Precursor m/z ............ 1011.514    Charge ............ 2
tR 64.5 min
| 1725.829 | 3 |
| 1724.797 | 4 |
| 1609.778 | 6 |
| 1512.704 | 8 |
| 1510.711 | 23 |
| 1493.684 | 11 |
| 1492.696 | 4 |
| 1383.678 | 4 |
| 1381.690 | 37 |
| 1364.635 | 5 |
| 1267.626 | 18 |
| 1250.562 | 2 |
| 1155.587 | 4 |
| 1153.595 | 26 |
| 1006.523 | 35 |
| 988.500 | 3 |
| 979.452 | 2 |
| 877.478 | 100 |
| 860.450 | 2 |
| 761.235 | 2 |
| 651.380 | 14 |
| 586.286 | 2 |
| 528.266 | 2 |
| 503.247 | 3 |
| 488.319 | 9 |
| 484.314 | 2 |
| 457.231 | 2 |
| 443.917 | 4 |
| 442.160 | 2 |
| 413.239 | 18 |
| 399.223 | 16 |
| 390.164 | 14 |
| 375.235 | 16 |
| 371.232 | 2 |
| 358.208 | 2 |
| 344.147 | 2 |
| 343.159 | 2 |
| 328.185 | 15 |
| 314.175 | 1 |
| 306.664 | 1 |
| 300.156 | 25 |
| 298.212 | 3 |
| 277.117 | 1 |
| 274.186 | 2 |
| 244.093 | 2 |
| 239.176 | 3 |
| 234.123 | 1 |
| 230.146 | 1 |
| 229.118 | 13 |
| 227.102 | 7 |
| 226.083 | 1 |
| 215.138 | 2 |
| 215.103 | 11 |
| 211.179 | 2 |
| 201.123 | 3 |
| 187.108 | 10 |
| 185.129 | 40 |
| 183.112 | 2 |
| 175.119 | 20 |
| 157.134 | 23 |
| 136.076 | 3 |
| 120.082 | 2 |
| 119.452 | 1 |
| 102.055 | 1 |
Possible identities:
1. IAIDVENNFEPEYITVR, 99%
Formula: C91H140N22O30
Calculated monoisotopic mass: 2021.0106 Da
Cleavages seen: 14 of 16
Assignments: y(1) 175.119; y(2) 274.186; y(3) 375.235; y(4) 488.319; y(5) 651.380; y(7) 877.478; y(8) 1006.523; y(9) 1153.595; y(10) 1267.626; y(11) 1381.690; y(12) 1510.711; y(13) 1609.778; y(14) 1724.797; b(2) 185.129; b(3) 298.212; b(4) 413.239; y(3)-NH3 358.208; y(7)-NH3 860.450; y(8)-H2O 988.500; y(11)-NH3 1364.635; y(12)-H2O 1492.696; y(12)-NH3 1493.684; a(2) 157.134; internal TV-H2O 183.112; internal DV-CO 187.108; internal TV 201.123; internal DV 215.103; internal IT 215.138; internal EN-H2O 226.083; internal EP 227.102; internal ID 229.118; internal EN 244.093; internal FE 277.117; internal AID 300.156; internal IDV 328.185; internal VEN 343.159; internal DVE 344.147; internal PEY 390.164; internal AIDV 399.223; internal IDVE 457.231; internal PEYI 503.247; imm. E 102.055; imm. F 120.082; imm. Y 136.076

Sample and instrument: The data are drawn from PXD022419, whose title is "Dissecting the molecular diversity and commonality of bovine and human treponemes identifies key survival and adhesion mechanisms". Sample conditions: material: cell pellet. Digestion was done with trypsin. Acquisition instrument: Q Exactive.